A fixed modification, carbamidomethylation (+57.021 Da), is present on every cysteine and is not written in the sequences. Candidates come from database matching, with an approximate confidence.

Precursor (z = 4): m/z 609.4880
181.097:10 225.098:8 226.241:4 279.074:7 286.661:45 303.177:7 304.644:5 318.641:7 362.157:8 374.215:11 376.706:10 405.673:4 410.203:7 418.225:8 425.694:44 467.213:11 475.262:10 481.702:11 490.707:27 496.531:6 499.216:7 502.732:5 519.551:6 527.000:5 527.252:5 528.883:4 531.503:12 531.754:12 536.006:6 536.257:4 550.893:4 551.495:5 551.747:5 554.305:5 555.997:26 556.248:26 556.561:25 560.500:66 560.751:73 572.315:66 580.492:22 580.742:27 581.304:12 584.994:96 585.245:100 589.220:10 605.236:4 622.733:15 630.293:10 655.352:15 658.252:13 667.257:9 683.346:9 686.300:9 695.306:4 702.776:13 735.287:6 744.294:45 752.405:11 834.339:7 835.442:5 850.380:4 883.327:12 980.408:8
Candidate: HSHHHSSST(+79.97)PSAAT(+79.97)PT(+79.97)PTAGAR
Probability: 0.30
Other possibilities: HSHHHSSS(+79.97)TPSAAT(+79.97)PT(+79.97)PTAGAR (confidence 0.25); HSHHHS(+79.97)SSTPSAAT(+79.97)PT(+79.97)PTAGAR (confidence 0.20); HSHHHSS(+79.97)STPSAAT(+79.97)PT(+79.97)PTAGAR (confidence 0.15)
Precursor neutral mass: 2433.923 Da
Ion assignments for the first candidate: 225.098 -> b2, 279.074 -> internal T(+79.97)P, 286.661 -> y6^2, 303.177 -> y3, 318.641 -> b5^2, 362.157 -> b3, 374.215 -> y4, 376.706 -> y8-H3PO4^2, 405.673 -> b7^2, 425.694 -> y8^2, 467.213 -> y9-H3PO4^2, 475.262 -> y5, 490.707 -> b9-H3PO4^2, 499.216 -> b4, 502.732 -> y10-H3PO4^2, 554.305 -> y6-H2O, 572.315 -> y6, 584.994 -> p-H3PO4^4, 585.245 -> p-H3PO4^4 M+1, 605.236 -> p-NH3^4, 622.733 -> b11-H2O^2, 630.293 -> y13-H3PO4^2, 655.352 -> y7-H3PO4, 658.252 -> b12-H2O^2, 667.257 -> b12^2, 702.776 -> b13^2, 744.294 -> b14-H3PO4^2, 752.405 -> y8-H3PO4, 850.380 -> y8, 883.327 -> b16-H3PO4^2, 980.408 -> b9-H3PO4

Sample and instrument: This one is from Arabidopsis thaliana. Sample conditions: strain: Col-0; genotype: wild type; material: root; treatment: abscisic acid (ABA); dose: 50 µM; time: 0 min; extract: phosphopeptide enrichment (HAMMOC). Enzymatic digestion was performed using trypsin. Which instrument and fragmentation? Q Exactive and HCD.